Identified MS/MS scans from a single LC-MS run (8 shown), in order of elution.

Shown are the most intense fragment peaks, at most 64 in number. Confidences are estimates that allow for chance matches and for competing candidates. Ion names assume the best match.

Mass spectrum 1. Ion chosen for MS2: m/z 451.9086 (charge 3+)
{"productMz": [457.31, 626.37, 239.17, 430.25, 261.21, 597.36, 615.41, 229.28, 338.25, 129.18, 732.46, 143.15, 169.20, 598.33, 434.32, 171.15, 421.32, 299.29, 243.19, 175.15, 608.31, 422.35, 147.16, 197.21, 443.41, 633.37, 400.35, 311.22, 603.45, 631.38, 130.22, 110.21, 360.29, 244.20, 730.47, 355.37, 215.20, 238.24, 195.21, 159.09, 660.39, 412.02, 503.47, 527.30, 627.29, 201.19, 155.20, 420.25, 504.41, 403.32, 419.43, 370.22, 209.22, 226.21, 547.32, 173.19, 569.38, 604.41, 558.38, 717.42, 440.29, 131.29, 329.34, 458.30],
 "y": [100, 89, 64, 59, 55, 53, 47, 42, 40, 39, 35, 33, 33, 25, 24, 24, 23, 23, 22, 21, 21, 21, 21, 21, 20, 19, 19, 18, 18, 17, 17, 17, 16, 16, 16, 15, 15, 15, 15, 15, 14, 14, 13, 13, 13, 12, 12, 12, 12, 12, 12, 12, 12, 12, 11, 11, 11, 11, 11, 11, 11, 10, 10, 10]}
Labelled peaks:
immonium H 110.21
y1-H2O 129.18
y1 147.16
y4^2 229.28
b2 239.17
y2-H2O 243.19
y2 261.21
b3 338.25
y3 360.29
b8^2 370.22
y4-NH3 or b10-H2O^2 440.29
y4 457.31
y4+i 458.30
b12^2 547.32
y5 558.38
b6 569.38
b7-H2O 608.31
y6 615.41
b7 626.37
b7+i 627.29
Ranked matches:
* THVSSGGLGTPVNK: 99%

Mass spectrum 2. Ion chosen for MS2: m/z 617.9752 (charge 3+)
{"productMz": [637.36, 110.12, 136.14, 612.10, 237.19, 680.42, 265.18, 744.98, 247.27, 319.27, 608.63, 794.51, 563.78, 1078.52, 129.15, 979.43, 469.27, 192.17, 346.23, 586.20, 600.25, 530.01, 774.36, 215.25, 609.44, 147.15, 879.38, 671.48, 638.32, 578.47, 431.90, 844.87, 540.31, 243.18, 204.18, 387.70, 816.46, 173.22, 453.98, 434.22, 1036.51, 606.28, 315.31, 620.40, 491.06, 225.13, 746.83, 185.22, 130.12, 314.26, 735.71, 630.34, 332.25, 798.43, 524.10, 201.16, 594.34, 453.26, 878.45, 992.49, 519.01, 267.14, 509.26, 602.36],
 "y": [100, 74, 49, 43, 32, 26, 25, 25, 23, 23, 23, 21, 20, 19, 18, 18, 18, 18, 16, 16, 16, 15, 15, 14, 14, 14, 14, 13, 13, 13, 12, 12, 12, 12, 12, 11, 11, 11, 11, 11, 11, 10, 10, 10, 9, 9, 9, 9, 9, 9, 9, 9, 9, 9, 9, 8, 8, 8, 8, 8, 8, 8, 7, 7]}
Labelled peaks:
immonium H 110.12
y1-H2O 129.15
immonium Y 136.14
y1 147.15
y2 204.18
a2 237.19
b2 265.18
y6^2 319.27
y3 332.25
b3-H2O or y9^3 346.23
y7^2 387.70
y4 469.27
y9^2 519.01
y5 540.31
a5 602.36
b10^2 608.63
b5 630.34
y6 637.36
y6+i 638.32
y12^2 680.42
y13^2 744.98
y7 774.36
y14^2 794.51
b7-H2O 798.43
b8 979.43
y9 1036.51
b9 1078.52
Ranked matches:
* YTVEHSVYVHPAHQGK: 99%

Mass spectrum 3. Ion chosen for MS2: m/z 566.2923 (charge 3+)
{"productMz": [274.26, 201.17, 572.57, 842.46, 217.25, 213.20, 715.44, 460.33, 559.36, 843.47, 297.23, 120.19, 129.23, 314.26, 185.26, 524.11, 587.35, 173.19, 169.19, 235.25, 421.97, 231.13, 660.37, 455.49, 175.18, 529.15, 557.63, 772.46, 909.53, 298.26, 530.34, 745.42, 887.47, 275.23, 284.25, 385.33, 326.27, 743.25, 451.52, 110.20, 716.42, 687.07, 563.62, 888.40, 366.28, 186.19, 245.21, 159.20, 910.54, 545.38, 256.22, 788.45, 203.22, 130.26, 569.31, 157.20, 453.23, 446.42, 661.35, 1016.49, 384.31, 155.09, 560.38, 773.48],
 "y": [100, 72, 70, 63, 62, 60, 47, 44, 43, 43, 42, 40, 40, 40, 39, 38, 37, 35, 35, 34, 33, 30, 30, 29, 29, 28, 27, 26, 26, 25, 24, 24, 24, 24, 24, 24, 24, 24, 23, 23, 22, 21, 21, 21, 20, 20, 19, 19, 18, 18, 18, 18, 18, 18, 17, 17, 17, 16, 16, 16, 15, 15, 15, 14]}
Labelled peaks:
y1-H2O 157.20
immonium W 159.20
a2 173.19
y1 175.18
b2 201.17
y2-H2O 256.22
y2 274.26
b3 314.26
b4 385.33
y7^2 421.97
y4 460.33
y5 559.36
y5+i 560.38
y6 745.42
y7 842.46
y7+i 843.47
y9 1016.49
Ranked matches:
* AELAPAQSSPWVADVR: 99%

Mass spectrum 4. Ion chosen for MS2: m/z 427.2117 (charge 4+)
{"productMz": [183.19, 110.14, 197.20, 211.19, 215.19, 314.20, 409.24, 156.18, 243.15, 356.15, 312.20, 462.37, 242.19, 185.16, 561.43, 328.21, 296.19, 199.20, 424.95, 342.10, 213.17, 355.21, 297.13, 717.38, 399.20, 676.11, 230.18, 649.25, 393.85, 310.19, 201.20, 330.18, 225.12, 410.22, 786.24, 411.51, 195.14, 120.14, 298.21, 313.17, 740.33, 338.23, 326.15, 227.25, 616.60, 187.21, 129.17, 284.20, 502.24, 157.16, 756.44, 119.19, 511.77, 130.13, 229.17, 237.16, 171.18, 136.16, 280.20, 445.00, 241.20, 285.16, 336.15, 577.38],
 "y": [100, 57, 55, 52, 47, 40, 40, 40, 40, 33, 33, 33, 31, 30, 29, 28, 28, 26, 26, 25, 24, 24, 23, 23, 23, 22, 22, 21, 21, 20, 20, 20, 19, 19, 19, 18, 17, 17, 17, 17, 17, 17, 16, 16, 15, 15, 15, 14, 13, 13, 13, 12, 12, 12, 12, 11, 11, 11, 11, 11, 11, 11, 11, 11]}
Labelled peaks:
immonium H 110.14
immonium F 120.14
y1 156.18
a2 215.19
b2-H2O 225.12
b2 243.15
a3 328.21
b3-H2O 338.23
y2 342.10
b3 356.15
y6^2 462.37
y3 502.24
y7^2 511.77
y8^2 561.43
y4 649.25
y10^2 676.11
y5 786.24
Ranked matches:
* ELITQVVHHFC[Carbamidomethyl]WH: 99%

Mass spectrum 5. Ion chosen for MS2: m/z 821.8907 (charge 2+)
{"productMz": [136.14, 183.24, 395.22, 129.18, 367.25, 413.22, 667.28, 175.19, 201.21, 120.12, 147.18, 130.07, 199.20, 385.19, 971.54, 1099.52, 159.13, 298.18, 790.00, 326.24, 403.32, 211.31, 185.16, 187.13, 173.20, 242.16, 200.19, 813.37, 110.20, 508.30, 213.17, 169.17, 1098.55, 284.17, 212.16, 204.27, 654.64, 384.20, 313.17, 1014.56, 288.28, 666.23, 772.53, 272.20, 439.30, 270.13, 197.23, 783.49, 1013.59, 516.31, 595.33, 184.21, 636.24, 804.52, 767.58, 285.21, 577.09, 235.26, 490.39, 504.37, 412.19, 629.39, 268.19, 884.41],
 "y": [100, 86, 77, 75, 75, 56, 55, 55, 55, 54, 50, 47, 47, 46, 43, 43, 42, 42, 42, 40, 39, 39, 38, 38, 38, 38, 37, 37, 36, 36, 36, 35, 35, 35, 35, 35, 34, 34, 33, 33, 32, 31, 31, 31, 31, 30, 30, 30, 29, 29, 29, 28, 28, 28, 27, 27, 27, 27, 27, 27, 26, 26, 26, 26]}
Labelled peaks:
immonium F 120.12
y1-H2O 129.18
immonium Y 136.14
y1 147.18
immonium W 159.13
a2 199.20
y2 204.27
a3 298.18
b3 326.24
y3 367.25
b4-H2O 395.22
b4 413.22
b5-H2O 508.30
b6-H2O or y5-H2O 636.24
parent-H2O^2 813.37
y7-H2O 884.41
Ranked matches:
* [Gln->pyro-Glu]-QDVSLQSTFTWYGK: 90%

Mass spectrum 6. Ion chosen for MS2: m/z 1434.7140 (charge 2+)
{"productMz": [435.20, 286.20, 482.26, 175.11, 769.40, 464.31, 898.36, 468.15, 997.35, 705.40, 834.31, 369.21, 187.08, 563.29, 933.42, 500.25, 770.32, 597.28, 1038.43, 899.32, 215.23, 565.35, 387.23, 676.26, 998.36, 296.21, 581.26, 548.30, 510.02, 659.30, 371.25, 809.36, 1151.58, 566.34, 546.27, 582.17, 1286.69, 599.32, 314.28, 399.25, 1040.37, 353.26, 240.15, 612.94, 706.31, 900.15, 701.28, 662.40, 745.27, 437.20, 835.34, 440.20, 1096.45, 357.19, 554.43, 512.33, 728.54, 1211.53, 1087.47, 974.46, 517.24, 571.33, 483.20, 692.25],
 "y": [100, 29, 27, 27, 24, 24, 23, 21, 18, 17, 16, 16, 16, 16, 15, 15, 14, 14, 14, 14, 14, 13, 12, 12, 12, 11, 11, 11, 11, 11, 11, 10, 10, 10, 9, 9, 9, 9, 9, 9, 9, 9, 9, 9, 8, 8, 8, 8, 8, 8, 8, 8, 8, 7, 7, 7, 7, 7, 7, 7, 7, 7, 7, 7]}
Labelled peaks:
y1 175.11
a2 187.08
b2 215.23
y3 435.20
b5-NH3 546.27
y4 548.30
b5 563.29
b6-NH3 659.30
y5 662.40
b6 676.26
b7-H2O 745.27
y6 809.36
y8 1038.43
y9 1151.58
Ranked matches:
* TLFSNLSDQDGGAIVAQLTQM[Oxidation]NIPYR: 90%

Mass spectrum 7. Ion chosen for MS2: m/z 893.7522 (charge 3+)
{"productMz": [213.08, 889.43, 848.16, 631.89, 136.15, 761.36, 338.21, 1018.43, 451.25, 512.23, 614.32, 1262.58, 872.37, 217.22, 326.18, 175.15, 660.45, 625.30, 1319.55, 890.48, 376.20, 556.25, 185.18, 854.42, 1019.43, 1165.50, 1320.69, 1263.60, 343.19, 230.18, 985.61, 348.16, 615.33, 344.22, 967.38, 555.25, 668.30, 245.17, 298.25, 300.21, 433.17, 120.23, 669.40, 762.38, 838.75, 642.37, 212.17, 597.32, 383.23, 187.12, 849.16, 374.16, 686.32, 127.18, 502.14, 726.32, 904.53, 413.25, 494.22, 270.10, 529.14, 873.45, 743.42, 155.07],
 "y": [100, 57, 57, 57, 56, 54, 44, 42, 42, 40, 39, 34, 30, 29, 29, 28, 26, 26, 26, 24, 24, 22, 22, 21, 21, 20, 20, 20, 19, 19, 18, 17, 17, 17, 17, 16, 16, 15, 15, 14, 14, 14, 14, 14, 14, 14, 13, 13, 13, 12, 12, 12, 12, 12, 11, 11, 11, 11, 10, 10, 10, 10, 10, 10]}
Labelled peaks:
immonium Y 136.15
y1 175.15
b2-H2O 212.17
b2-NH3 213.08
b2 230.18
y2 338.21
b3-H2O 343.19
y3 451.25
b5-H2O 555.25
b5-NH3 556.25
y4-NH3 597.32
y4 614.32
y4+i 615.33
y9^2 631.89
y10^2 660.45
b6-H2O 668.30
b6 686.32
b7-NH3 726.32
b7 or y5-H2O 743.42
y5 761.36
y5+i 762.38
y13^2 848.16
b8-H2O 854.42
b8 872.37
b8+i 873.45
y6 889.43
y6+i 890.48
y14^2 904.53
b9-H2O 967.38
y7 1018.43
y7+i 1019.43
y8 1165.50
y9 1262.58
y9+i 1263.60
y10 1319.55
y10+i 1320.69
Ranked matches:
* QTMPDIGELPDYGPFEQFYLYR: 99%

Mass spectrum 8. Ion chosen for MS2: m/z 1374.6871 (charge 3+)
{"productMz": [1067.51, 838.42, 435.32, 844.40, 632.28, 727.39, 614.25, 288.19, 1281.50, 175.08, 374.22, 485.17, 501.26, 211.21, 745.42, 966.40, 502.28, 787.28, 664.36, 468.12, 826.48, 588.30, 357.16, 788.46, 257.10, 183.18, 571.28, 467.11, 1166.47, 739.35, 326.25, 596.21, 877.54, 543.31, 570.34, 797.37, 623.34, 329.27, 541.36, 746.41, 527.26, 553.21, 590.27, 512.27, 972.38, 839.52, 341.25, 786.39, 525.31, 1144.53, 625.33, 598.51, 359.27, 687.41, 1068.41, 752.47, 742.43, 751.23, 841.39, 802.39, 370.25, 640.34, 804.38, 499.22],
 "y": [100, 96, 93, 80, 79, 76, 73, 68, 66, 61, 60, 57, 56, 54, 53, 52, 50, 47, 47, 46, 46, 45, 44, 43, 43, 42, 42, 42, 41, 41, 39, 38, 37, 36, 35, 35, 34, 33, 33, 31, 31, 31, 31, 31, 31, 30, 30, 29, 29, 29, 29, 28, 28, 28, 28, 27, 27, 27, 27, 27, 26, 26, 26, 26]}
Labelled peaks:
y1 or b2 175.08
y2 288.19
b4-H2O 357.16
y3 435.32
b7-H2O 614.25
b7 632.28
y5 664.36
b8-H2O 727.39
b8 745.42
b8+i 746.41
y6 751.23
y7 838.42
y7+i 839.52
b9 844.40
y15^2 877.54
y8 966.40
y9 1067.51
y9+i 1068.41
y10 1166.47
y11 1281.50
Ranked matches:
* SSVTEGALVQNGQASALATVQQLDPIYVDVTQSSNDFLR: 90%

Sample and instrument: Source organism: Salmonella phage SPN3US. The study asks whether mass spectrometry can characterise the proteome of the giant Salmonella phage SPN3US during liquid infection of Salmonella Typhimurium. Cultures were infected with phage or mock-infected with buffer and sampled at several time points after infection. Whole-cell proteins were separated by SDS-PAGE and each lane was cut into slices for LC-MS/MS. Recorded for this sample: material: cells; medium: M9CA medium with glucose. The digesting enzyme was trypsin. Which instrument? Orbitrap Fusion Lumos. Fragment tolerance: 0.5 m/z.